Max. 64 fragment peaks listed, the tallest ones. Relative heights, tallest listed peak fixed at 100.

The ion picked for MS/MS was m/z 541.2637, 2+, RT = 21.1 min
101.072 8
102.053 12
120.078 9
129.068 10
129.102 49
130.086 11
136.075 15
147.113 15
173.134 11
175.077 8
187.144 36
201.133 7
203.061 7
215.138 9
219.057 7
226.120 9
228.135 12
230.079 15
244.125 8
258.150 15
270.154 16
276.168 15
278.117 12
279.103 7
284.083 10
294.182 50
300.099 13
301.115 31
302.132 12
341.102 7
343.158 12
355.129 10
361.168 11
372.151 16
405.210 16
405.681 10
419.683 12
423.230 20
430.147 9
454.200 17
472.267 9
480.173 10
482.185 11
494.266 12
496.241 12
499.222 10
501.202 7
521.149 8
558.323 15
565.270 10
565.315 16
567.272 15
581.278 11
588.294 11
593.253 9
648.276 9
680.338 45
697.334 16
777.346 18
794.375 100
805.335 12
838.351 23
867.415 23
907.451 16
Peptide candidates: {"SSINDAAEFK": "99%"}
Cleavages seen: 7 of 9 | Protein's organism: Oryctolagus cuniculus
Fragment assignments:
101.072 8 unknown
102.053 12 unknown
120.078 9 immonium F
129.068 10 unknown
129.102 49 y1-H2O
130.086 11 y1-NH3
136.075 15 unknown
147.113 15 y1
173.134 11 unknown
175.077 8 unknown
187.144 36 unknown
201.133 7 unknown
203.061 7 unknown
215.138 9 unknown
219.057 7 unknown
226.120 9 unknown
228.135 12 unknown
230.079 15 unknown
244.125 8 unknown
258.150 15 unknown
270.154 16 unknown
276.168 15 unknown
278.117 12 unknown
279.103 7 unknown
284.083 10 unknown
294.182 50 y2
300.099 13 unknown
301.115 31 int. NDA
302.132 12 unknown
341.102 7 unknown
343.158 12 unknown
355.129 10 unknown
361.168 11 unknown
372.151 16 int. NDAA
405.210 16 y3-H2O
405.681 10 unknown
419.683 12 unknown
423.230 20 y3
430.147 9 unknown
454.200 17 unknown
472.267 9 unknown
480.173 10 unknown
482.185 11 unknown
494.266 12 y4
496.241 12 unknown
499.222 10 b5-H2O
501.202 7 unknown
521.149 8 unknown
558.323 15 unknown
565.270 10 unknown
565.315 16 unknown
567.272 15 unknown
581.278 11 unknown
588.294 11 unknown
593.253 9 unknown
648.276 9 unknown
680.338 45 y6
697.334 16 unknown
777.346 18 y7-NH3
794.375 100 y7
805.335 12 unknown
838.351 23 unknown
867.415 23 unknown
907.451 16 y8

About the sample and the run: The sample was obtained from Oryctolagus cuniculus cuniculus. Conditions of this sample: strain: paternal line R; material: spermatozoa. Protease used: trypsin. Analysis was carried out on TripleTOF 5600.